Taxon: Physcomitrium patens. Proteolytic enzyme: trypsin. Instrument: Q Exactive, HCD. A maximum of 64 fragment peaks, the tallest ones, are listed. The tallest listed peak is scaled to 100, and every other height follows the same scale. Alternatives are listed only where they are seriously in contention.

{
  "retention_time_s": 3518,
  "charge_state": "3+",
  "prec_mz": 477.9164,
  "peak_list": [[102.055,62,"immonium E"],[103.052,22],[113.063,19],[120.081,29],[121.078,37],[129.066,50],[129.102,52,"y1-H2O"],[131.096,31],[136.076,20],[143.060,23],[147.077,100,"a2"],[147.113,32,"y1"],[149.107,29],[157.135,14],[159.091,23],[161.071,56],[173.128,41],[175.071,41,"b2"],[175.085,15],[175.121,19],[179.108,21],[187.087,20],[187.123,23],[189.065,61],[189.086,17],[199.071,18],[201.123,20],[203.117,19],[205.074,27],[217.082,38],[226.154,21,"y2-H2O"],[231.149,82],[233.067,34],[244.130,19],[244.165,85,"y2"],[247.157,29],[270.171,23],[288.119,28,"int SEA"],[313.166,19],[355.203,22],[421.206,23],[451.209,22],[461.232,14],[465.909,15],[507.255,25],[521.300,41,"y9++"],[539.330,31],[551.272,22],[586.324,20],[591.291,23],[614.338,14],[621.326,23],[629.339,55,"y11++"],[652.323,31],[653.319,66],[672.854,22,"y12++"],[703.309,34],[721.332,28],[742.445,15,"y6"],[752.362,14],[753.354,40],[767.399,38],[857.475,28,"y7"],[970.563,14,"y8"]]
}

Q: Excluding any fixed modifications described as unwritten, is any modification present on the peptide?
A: No, nothing to report.

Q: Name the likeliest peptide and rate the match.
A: SSSEAIDKEIQPK
Estimated probability: 99%
Not ruled out: n/a

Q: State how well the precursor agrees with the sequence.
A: m/z (calc) = 477.9157; error = +1.5 ppm.

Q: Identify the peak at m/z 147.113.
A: The ion at m/z 147.113 is y1, corresponding to the last residue (K), charge 1+.

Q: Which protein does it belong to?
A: MBD domain-containing protein (LOC112291433, A9T1G2), residues 107 to 119.

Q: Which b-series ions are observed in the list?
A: b2.